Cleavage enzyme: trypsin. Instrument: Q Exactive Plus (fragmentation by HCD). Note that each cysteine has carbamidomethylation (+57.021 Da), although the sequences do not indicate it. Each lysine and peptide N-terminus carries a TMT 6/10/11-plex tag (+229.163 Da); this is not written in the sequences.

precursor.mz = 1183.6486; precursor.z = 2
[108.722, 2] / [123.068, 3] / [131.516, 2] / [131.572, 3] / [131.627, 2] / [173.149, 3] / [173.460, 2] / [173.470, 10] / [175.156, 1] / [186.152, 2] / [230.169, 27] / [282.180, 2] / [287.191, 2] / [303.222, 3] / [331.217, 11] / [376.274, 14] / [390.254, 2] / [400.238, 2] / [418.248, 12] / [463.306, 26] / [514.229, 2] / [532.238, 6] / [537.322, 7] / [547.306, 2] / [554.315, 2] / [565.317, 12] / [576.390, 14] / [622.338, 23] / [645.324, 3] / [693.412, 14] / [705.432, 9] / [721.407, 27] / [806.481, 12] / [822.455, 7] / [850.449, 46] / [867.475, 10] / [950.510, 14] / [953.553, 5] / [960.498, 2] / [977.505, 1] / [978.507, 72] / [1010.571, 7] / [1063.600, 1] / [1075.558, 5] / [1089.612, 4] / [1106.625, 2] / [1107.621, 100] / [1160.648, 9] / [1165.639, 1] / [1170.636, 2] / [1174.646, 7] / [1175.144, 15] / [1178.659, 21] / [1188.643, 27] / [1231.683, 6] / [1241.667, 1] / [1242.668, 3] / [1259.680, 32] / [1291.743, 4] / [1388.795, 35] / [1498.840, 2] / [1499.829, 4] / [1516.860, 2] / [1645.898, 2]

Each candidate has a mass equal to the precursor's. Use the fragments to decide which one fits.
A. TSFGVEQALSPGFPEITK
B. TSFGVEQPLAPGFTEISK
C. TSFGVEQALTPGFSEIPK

B
Matched b and y ions stand at 11 for A, 23 for B and 11 for C.

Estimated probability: 99%
Fragment assignments: y1 +K (376.274); y2 +S (463.306); y3 +I (576.390); y4 +E (705.432); y5 +T (806.481); y6 +F (953.553); y7 +G (1010.571); y8 +P (1107.621); y9 +A (1178.659); y10 +L (1291.743); y11 +P (1388.795); y12 +Q (1516.860); y13 +E (1645.898); b1 +T (331.217); b2 +S (418.248); b3 +F (565.317); b4 +G (622.338); b5 +V (721.407); b6 +E (850.449); b7 +Q (978.507); b8 +P (1075.558); b9 +L (1188.643); b10 +A (1259.680); y8-H2O (1089.612); y9-H2O (1160.648); y12-H2O (1498.840); y12-NH3 (1499.829); b2-H2O (400.238); b3-H2O (547.306); b7-H2O (960.498); b9-H2O (1170.636); b10-H2O (1241.667); a1 (303.222); a2 (390.254); a3 (537.322); a5 (693.412); a6 (822.455); a7 (950.510); a10 (1231.683); parent-H2O++ (1174.646); parent-NH3++ (1175.144); int(PLA) (282.180); int(PGFTE) (532.238); int(PGFTEI) (645.324); whole tag (230.169)